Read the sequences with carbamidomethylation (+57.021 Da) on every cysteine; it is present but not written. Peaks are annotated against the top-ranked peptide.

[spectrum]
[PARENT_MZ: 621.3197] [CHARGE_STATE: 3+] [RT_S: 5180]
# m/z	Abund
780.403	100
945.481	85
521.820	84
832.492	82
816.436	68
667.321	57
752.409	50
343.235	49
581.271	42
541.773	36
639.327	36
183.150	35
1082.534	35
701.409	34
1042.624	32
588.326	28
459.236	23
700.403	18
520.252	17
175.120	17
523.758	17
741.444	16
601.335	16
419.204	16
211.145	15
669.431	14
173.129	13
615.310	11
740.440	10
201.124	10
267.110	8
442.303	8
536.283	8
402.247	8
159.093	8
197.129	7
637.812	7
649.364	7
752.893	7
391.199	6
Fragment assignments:
y1 +R: 175.120
y3 +NI: 402.247
y4 +W: 588.326
y5 +I: 701.409
y6 +D: 816.436
y7 +E: 945.481
y8 +H: 1082.534
y8²⁺: 541.773
b3 +RFN(+0.98): 419.204
b4 +T: 520.252
b5 +F: 667.321
b6 +I: 780.403
b7²⁺ +H: 459.236
b8²⁺ +E: 523.758
b9²⁺ +D: 581.271
b10²⁺ +I: 637.812
a5: 639.327
a6: 752.409
parent-H2O³⁺: 615.310
internal-HE: 267.110
imm. W: 159.093
Candidates, best first:
1. RFN(+0.98)TFIHEDIWNIR - high, 90%
Modified residues: deamidation on N3 | Formula: C86H124N24O23 | Monoisotopic mass: 1860.9271 Da | Precursor error: +5.4 ppm | Explained intensity: 62% | From protein: Ribonuclease 4 (RNASE4, P34096) | Position in protein: 69-82 | Taxon: Homo sapiens | Measured neutral mass: 1860.937 Da | Stretches of unproven order: R1-N3, N12-I13

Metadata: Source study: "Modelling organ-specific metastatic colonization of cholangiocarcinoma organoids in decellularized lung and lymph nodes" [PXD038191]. This sample is of Homo sapiens origin. Conditions of this sample: material: decellularized lung tissue. The proteins underwent trypsin digestion. These are HCD spectra acquired on Orbitrap Fusion Lumos.